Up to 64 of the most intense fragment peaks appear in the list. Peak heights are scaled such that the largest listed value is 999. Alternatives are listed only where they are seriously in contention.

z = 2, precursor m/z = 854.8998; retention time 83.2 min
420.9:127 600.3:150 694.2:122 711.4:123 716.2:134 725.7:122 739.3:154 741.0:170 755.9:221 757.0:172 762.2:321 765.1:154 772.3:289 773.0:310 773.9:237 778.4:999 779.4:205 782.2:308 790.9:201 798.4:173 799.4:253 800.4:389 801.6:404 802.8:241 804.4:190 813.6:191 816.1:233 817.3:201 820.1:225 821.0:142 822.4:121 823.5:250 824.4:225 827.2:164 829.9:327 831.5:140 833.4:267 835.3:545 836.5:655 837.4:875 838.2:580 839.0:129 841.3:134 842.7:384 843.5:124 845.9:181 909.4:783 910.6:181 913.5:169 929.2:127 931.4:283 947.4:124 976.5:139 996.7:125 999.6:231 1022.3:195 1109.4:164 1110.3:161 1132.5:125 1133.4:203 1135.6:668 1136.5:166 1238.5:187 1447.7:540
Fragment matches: 778.4 [y6], 909.4 [y7], 800.4 [b7], 931.4 [b8], 779.4 [y6 13C], 1022.3 [y8], 1238.5 [y10], 845.9 [parent-H2O++], 798.4 [y13++], 741.0 [y12++], 913.5 [b8-H2O], 1109.4 [y9], 600.3 [b5], 420.9 [y3]
Proposed peptide: IDEIESLMPIM(+15.99)DMR
Reliability: more likely than not
Next best: IDEIESLMPIMDM(+15.99)R - less likely
The site of the modification is ambiguous.

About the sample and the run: Only two runs are present: one labelled as a control and one labelled 'PDSSalt', probably a salt treatment or a different sample type. The protease used was trypsin. MS2 fragmentation method: CID. Fragment m/z values are accurate only to about 0.5.